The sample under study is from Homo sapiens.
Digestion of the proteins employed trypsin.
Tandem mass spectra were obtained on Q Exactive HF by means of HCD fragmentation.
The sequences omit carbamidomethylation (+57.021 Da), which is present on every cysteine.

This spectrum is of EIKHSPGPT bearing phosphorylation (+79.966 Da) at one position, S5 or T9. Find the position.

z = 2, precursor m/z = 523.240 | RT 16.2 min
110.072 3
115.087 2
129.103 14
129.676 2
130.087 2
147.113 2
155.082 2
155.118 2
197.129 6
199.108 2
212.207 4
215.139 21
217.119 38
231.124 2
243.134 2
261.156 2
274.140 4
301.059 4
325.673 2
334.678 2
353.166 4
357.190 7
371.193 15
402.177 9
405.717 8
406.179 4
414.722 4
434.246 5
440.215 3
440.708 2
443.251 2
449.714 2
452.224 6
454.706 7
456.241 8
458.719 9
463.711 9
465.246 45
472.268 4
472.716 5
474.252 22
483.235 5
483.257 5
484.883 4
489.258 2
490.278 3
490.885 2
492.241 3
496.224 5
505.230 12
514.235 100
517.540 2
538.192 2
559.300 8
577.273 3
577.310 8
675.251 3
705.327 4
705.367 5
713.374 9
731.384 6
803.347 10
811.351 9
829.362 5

Site assignment: S5 (EIKHS[+79.9663]PGPT). With the modification on S5 there is a fit to y2 at 217.119, y4 at 371.193 and b8(2+) at 463.711; with it on T9 there is not.

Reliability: 0.99
Labelled peaks: y2 +PT (217.119); y3 +G (274.140); y4 +P (371.193); y5 +S[+79.9663] (538.192); y6 +H (675.251); y7 +K (803.347); y7(2+) (402.177); y8(2+) +I (458.719); b2 +EI (243.134); b7 (829.362); b8(2+) +P (463.711); y2-18 (199.108); y5-98 (440.215); y6-98 (577.273); y7-98 (705.367); y8-18(2+) (449.714); b4-18 (490.278); b5-98 (577.310); b7-98 (731.384); b7-18 (811.351); b7-18(2+) (406.179); b8-98(2+) (414.722); b8-18(2+) (454.706); a2 (215.139); prec-98(2+) (474.252); prec-18(2+) (514.235); int. PG (155.082); Imm-H (110.072)